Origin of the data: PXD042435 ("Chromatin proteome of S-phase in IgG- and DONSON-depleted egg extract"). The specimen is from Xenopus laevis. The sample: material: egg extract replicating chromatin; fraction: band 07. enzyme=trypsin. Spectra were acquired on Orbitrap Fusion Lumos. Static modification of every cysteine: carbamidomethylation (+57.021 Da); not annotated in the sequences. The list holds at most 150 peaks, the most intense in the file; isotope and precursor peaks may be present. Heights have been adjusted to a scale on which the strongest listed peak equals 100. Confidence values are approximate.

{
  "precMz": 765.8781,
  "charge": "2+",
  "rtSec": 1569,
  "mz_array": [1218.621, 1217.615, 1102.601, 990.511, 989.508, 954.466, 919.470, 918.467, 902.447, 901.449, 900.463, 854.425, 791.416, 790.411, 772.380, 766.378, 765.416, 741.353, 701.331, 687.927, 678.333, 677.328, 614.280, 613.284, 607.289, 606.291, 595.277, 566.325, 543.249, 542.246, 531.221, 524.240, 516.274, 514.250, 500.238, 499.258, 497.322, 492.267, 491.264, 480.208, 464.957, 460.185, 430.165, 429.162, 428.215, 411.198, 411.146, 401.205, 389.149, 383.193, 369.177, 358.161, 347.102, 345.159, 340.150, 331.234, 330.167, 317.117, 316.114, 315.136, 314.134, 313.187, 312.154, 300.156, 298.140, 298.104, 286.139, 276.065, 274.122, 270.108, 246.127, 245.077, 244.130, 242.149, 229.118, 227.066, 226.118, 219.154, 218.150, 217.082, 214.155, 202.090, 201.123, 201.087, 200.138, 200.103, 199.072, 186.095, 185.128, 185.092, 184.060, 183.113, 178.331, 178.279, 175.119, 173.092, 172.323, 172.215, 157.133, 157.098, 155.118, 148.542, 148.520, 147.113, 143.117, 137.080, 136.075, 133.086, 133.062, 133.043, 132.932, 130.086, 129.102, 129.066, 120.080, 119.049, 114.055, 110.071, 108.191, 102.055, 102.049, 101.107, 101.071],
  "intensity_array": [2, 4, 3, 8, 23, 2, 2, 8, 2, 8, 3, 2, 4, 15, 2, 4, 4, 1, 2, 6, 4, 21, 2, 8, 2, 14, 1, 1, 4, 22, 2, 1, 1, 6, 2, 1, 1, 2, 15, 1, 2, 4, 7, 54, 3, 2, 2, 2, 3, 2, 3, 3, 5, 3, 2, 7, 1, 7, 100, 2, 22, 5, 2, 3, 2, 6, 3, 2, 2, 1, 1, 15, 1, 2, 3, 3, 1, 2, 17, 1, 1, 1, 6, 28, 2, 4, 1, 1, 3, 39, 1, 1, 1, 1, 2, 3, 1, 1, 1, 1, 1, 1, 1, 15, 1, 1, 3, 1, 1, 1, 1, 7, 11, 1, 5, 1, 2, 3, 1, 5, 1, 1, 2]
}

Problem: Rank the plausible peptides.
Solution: [+42.0106]-AAEDIAQLADCLAK (prob. 0.99)

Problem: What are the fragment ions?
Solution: 316.114: int(AED), 429.162: b4, 185.092: b2, 201.087: int(AE), 989.508: y9, 314.134: b3, 542.246: b5, 677.328: y6, 218.150: y2, 491.264: y4, 245.077: int(ED), 790.411: y7, 147.113: y1, 606.291: y5, 129.102: y1-H2O, 613.284: b6, 901.449: y8-NH3, 990.511: y9 isotope, 918.467: y8, 130.086: y1-NH3, 317.117: int(AED) isotope, 331.234: y3, 430.165: b4 isotope, 201.123: y2-NH3, 514.250: a5, 298.104: int(AED-H2O), 347.102: int(ADC), 313.187: int(IAQ), 102.055: imm E, 200.103: int(AQ), 791.416: y7 isotope, 543.249: b5 isotope, 460.185: int(LADC), 1217.615: y11, 678.333: y6 isotope, 173.092: int(AE-CO), 389.149: int(DCL), 229.118: int(DI), 428.215: int(DIAQ), 1102.601: y10, 900.463: y8-H2O, 345.159: int(CLA), 286.139: a3, 300.156: int(DIA), 358.161: int(EDI), 185.128: int(IA), 227.066: int(ED-H2O), 276.065: int(DC), 902.447: y8-NH3 isotope, 274.122: int(CL), 492.267: y4 isotope, 101.071: imm Q, 114.055: b1, 315.136: b3 isotope, 854.425: b8, 919.470: y8 isotope, 340.150: int(EDI-H2O), 1218.621: y11 isotope, 219.154: y2 isotope, 200.138: y2-H2O, 242.149: int(QL), 246.127: int(CL-CO), 524.240: b5-H2O, 157.098: a2, 217.082: int(ED-CO), 133.043: imm C(cam), 186.095: b2 isotope, 202.090: int(AE) isotope, 595.277: b6-H2O, 214.155: int(QL-CO), 157.133: int(IA-CO), 101.107: imm K

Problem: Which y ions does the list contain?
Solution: y1, y2, y3, y4, y5, y6, y7, y8, y9, y10 and y11.

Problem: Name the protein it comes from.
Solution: Ran GTPase-activating protein 1 (rangap1, O13066), residues 2 to 15 (shared; other genes: 3).